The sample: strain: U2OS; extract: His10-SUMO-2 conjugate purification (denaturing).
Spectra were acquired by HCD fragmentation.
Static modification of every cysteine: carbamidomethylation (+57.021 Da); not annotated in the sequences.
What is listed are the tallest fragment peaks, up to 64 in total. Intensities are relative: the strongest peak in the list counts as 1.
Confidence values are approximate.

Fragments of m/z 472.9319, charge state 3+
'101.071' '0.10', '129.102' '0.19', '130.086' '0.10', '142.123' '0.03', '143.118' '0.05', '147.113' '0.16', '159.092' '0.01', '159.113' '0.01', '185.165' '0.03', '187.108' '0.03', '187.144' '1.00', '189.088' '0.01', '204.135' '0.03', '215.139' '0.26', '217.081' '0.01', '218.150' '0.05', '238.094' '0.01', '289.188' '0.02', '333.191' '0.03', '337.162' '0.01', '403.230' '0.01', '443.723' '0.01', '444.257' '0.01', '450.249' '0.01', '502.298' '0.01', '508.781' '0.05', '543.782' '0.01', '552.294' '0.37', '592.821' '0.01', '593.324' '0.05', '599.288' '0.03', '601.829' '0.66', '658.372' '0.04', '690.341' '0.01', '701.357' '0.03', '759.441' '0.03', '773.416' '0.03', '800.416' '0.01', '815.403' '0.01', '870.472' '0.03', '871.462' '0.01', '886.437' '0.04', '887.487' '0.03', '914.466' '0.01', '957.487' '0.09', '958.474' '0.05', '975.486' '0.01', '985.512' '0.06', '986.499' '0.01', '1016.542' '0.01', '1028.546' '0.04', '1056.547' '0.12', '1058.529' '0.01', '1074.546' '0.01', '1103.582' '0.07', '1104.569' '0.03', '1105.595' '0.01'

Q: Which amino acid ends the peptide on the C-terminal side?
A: Lysine, symbol K.

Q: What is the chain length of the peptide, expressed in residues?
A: Peptide length = 13 residues.

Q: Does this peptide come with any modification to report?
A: No reportable modification.

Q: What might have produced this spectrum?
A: TLVSEQTRVNAAK, 0.99

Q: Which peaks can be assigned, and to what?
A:
m/z 101.071: Imm-Q
m/z 129.102: y1-H2O+
m/z 130.086: y1-NH3+
m/z 147.113: y1+
m/z 159.113: int(VS-CO)
m/z 187.108: int(VS)
m/z 187.144: a2+
m/z 189.088: int(SE-CO)
m/z 215.139: b2+
m/z 217.081: int(SE)
m/z 218.150: y2+
m/z 289.188: y3+
m/z 403.230: y4+
m/z 444.257: y8++
m/z 502.298: y5+
m/z 508.781: y9++
m/z 543.782: y10-NH3++
m/z 552.294: y10++
m/z 592.821: y11-H2O++
m/z 601.829: y11++
m/z 658.372: y12++
m/z 759.441: y7+
m/z 870.472: y8-NH3+
m/z 1016.542: y9+
m/z 1103.582: y10+

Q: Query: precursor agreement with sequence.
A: The deviation from the calculated m/z of 472.9317 is +0.4 ppm.

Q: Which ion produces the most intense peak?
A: The peak at m/z 187.144 is assigned to a2+, which represents the first 2 residues (TL), charge 1+, minus CO.